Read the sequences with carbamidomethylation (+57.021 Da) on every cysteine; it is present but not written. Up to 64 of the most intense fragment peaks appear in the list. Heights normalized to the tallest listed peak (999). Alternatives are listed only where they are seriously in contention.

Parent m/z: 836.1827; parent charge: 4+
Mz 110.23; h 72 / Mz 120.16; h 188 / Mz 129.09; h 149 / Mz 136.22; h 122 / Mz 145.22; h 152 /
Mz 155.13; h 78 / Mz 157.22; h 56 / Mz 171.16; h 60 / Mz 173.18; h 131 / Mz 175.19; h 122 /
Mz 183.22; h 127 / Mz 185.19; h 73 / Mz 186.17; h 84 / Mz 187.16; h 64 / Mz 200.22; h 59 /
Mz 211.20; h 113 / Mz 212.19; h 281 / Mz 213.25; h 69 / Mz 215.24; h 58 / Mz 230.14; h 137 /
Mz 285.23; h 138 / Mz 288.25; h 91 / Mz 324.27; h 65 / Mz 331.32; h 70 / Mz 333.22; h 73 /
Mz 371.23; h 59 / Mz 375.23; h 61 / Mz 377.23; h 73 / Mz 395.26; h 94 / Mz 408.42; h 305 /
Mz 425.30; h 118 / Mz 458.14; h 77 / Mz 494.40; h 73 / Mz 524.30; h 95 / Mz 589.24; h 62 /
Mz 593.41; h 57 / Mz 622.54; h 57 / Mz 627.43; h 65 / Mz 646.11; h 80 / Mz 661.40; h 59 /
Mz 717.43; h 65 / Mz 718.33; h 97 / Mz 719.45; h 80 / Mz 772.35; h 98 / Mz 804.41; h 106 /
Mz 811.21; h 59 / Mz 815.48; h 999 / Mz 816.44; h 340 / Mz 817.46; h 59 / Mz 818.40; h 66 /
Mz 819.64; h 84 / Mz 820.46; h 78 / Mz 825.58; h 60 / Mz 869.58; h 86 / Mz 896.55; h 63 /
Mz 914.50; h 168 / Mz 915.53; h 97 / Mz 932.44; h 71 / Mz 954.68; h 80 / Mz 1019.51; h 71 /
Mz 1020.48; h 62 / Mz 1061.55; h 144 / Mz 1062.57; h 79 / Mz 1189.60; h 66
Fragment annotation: 175.19 -> y1 +R, 288.25 -> y2 +L, 425.30 -> y3 +H, 524.30 -> y4 +V, 661.40 -> y5 +H, 331.32 -> y5++, 718.33 -> y6 +G, 815.48 -> y7 +P, 408.42 -> y7++, 914.50 -> y8 +V, 1061.55 -> y9 +F, 1189.60 -> y10 +Q, 869.58 -> y15++, 954.68 -> y17++ +AV, 173.18 -> b2 +AT, 230.14 -> b3 +G, 377.23 -> b4 +M[Oxidation], 157.22 -> y1-H2O, 896.55 -> y8-H2O, 155.13 -> b2-H2O, 212.19 -> b3-H2O, 110.23 -> Imm-H, 120.16 -> Imm-F, 816.44 -> y7 iso1, 915.53 -> y8 iso1, 1062.57 -> y9 iso1
Match: ATGM[Oxidation]TDADFGKPIIAVVNSFTQFVPGHVHLR, low or ATGMTDSDFGKPIIAVVNSFTQFVPGHVHLR, low
More than one sequence is compatible with the scan.
Precursor neutral mass: 3340.702 Da

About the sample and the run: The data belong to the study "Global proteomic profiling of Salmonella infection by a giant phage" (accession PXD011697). Experimental condition: organism: Salmonella enterica serovar Typhimurium; material: cells; medium: M9CA medium with glucose. The peptides result from digestion with trypsin. The spectra were recorded on Orbitrap Fusion Lumos. Fragment m/z values are accurate only to about 0.5.